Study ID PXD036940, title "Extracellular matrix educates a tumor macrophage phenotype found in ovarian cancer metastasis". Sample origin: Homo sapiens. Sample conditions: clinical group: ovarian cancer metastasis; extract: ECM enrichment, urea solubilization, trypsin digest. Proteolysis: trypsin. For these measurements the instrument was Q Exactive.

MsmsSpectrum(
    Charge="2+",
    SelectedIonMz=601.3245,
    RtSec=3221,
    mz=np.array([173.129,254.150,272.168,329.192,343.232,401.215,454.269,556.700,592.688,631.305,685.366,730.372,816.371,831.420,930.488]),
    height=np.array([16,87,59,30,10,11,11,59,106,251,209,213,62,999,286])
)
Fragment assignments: 272.168 y2, 401.215 y3, 631.305 y5, 730.372 y6, 831.420 y7, 930.488 b9, 254.150 b3-H2O, 454.269 b5-H2O
Hits: {"GTLVTVTEEPR": "secure"}
Molecular formula: C51H88N14O19
Matched intensity: 80%
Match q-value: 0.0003
Protein's organism: Homo sapiens
Neutral mass: 1200.634 Da